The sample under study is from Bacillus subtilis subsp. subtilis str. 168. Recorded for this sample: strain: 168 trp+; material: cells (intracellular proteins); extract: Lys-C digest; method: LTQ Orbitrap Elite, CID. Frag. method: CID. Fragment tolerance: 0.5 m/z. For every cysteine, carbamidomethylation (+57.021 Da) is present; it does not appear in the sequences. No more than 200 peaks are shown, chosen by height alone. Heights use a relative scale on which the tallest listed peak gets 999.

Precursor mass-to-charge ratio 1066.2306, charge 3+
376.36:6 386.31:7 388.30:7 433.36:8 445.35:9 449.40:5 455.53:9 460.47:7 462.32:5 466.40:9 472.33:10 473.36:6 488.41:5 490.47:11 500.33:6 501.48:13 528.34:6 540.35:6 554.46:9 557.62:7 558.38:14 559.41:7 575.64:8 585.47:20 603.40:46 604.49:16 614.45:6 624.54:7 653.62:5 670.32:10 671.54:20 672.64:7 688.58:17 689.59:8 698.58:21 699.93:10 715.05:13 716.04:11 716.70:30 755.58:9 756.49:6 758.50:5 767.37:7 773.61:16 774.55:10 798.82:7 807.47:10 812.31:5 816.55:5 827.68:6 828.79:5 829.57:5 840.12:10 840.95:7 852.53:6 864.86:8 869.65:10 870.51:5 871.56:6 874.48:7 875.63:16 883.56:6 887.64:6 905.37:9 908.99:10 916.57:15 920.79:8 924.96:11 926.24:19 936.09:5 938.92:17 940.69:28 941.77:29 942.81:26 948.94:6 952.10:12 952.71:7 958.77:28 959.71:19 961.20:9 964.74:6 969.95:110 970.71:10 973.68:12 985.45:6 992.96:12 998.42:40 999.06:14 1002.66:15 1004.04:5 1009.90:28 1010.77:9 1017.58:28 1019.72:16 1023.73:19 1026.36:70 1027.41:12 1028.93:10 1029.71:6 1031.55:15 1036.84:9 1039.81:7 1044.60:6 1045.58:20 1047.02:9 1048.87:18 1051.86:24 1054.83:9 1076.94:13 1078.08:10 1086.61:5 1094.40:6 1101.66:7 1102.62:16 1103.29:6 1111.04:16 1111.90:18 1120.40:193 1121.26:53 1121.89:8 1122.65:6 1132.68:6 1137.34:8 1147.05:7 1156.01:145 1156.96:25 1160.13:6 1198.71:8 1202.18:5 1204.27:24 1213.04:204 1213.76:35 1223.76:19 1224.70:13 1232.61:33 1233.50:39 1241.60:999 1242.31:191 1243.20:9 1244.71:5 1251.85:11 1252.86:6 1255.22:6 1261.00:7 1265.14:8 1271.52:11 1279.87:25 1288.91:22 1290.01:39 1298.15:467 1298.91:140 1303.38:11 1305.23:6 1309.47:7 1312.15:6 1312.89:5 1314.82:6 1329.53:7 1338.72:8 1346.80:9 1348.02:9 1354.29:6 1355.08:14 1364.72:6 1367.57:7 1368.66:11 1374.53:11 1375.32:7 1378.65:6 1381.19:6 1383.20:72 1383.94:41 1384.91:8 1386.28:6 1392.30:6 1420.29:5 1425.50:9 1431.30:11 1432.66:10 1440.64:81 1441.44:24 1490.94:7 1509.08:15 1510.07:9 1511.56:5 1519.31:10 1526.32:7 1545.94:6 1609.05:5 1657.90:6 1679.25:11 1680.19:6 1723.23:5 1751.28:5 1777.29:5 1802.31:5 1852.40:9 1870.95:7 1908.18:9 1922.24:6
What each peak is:
585.47	b(6)-H2O
603.40	b(6)
604.49	b(6) isotope
671.54	y(6)-NH3
672.64	y(6)-NH3 isotope
698.58	b(7)-H2O
716.70	b(7)
940.69	b(10)-H2O
941.77	b(10)-NH3
958.77	b(10)
959.71	b(10) isotope
969.95	y(18) 2+
1009.90	y(9)
1010.77	y(9) isotope
1026.36	y(19) 2+
1120.40	y(21) 2+
1156.01	y(22) 2+
1213.04	y(23) 2+
1232.61	y(24)-H2O 2+
1241.60	y(24) 2+
1288.91	y(25)-H2O 2+
1298.15	y(25) 2+
1383.20	y(27) 2+
1440.64	y(28) 2+
Suggested sequence: GFIDGLLGNASTLSTAAVQEELAHILLEGEK
Confidence: 99%
Formula: C141H230N36O48; Calculated monoisotopic mass: 3195.6663 Da; Mass error: +1.1 ppm; Bond coverage: 10 of 30; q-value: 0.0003; Protein: Uncharacterized protein YjqA (yjqA, O34593); Protein positions: 2-32; Measured neutral mass: 3195.670 Da; Order not fixed by the main ion series: G1-I3, G5-L6, S11-T12, S14-L22, A23-K31